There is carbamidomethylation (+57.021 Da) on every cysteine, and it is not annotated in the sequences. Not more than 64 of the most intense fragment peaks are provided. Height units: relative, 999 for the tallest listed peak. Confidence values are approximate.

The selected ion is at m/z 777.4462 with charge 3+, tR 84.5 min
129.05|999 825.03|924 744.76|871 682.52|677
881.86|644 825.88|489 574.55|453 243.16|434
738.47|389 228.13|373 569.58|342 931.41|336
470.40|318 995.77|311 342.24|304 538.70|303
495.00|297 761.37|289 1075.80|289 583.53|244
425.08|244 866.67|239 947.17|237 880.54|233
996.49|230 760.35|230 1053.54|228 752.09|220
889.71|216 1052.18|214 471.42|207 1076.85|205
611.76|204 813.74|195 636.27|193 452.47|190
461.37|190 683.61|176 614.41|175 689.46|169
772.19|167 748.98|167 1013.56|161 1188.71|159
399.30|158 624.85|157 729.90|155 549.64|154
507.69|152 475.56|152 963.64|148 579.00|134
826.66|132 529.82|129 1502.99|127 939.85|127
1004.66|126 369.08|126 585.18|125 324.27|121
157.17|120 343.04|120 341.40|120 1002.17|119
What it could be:
* VKLEVLPSFELADLSDVSIKK | very strong, 99%
Mods: none
Chemical formula: C107H180N24O33
Theoretical neutral mass: 2329.3145 Da
Matched intensity: 49%
Source protein: Trigger factor (tig, A9W5F4)
Measured neutral mass: 2329.317 Da
Residues whose order the peaks leave open: P7-S8, L14-S15, S18-K21
Ions assigned:
  475.56 y4
  574.55 y5
  689.46 y6
  889.71 y8
  1004.66 y9
  1075.80 y10
  538.70 y10 2+
  1188.71 y11
  825.03 y15 2+
  881.86 y16 2+
  931.41 y17 2+
  995.77 y18 2+
  1052.18 y19 2+
  744.76 y20 3+
  228.13 b2
  341.40 b3
  470.40 b4
  569.58 b5
  682.52 b6
  866.67 b8
  1013.56 b9
  507.69 b9 2+
  324.27 b3-NH3
  452.47 b4-H2O
  683.61 b6 iso1
  1076.85 y10 iso1

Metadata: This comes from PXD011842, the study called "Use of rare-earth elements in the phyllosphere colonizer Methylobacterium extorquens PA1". This one is from Methylorubrum extorquens PA1. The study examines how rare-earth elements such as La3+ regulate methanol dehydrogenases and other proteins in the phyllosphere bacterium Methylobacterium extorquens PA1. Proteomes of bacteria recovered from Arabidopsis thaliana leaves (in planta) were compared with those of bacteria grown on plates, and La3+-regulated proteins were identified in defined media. Sample conditions: strain: PA1; material: bacterial cells. Peptides were generated by digestion with trypsin. Instrument used: Orbitrap Fusion. Fragmentation used: HCD. Fragment masses are of low resolution, good to about 0.5 m/z.